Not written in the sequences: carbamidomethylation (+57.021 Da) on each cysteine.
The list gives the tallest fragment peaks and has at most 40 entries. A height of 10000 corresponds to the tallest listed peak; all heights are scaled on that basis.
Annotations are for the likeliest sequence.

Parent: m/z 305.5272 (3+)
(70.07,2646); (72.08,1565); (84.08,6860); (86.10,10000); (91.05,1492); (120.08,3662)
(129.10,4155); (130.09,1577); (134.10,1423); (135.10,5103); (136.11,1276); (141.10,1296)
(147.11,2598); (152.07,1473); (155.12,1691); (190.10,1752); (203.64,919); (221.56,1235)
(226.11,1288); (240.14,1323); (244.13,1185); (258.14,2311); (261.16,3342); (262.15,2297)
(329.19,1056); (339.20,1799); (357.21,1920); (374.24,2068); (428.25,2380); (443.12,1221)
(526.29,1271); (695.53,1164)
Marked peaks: {"immonium V": 72.08, "immonium K-NH3": 84.08, "immonium L/I": 86.10, "y1-H2O+": 129.10, "y1-NH3+": 130.09, "y1+": 147.11, "b2-H2O+": 240.14, "y2-NH3+": 244.13, "b2+": 258.14, "y2+": 261.16, "b3-H2O+": 339.20, "b3+": 357.21, "y3+": 374.24, "b4+": 428.25}
Interpretation: KEVALLNK 0.98
Monoisotopic mass: 913.5597 Da
Mass error: +0.1 ppm
Matched intensity: 57%
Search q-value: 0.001
Protein match: Small ribosomal subunit protein uS2 (rpsB, Q04HW3)
Residues: 132-139
Stretches of unproven order: K1-E2

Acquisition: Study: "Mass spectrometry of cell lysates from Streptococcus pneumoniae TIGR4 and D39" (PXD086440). Species listed for the study: Streptococcus pneumoniae TIGR4 and Streptococcus pneumoniae D39. Sample conditions: strain: D39; genotype: wild type; material: cell lysate; extract: size-exclusion fractions 4-5, >10 kDa, SDS-PAGE band. The peptides result from digestion with trypsin. MS/MS acquired on Q Exactive HF.